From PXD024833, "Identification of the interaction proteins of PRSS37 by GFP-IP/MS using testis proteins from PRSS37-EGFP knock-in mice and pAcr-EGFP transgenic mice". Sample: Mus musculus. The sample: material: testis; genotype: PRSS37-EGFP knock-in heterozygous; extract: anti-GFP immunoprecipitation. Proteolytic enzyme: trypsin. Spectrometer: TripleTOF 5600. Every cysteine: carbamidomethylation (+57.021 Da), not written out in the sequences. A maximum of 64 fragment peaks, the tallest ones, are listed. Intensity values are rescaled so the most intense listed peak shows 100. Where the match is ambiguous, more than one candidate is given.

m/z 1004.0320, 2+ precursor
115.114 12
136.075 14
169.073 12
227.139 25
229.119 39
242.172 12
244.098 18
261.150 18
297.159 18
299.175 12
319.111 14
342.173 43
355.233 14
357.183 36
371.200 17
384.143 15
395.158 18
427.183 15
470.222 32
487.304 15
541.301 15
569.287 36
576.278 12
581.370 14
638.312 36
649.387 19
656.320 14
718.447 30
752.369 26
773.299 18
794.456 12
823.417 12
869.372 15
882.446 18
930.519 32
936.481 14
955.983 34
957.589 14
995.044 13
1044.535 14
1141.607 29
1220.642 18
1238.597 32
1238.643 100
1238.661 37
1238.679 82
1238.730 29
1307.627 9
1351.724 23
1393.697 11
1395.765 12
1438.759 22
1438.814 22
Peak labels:
mz,ion
487.304,y4
794.456,y7 +HGL
1044.535,y9 +SY
1141.607,y10 +P
1238.661,y11 +P
1351.724,y12 +I
1438.759,y13 +S
227.139,b2 +(ac)-AL
470.222,b4 +DQ
569.287,b5 +V
656.320,b6 +S
1220.642,y11-H2O
882.446,y16-NH3²⁺
638.312,b6-H2O
752.369,b7-NH3
995.044,precursor-H2O²⁺
355.233,int. GLAI
136.075,immonium Y
Leading candidate: (ac)-ALDQVSIPPSYHGLAIQR
Chance of being right: 90%
Monoisotopic mass: 2006.0585 Da; Precursor error: -4.5 ppm; Intensity explained: 33%; Protein's organism: Mus musculus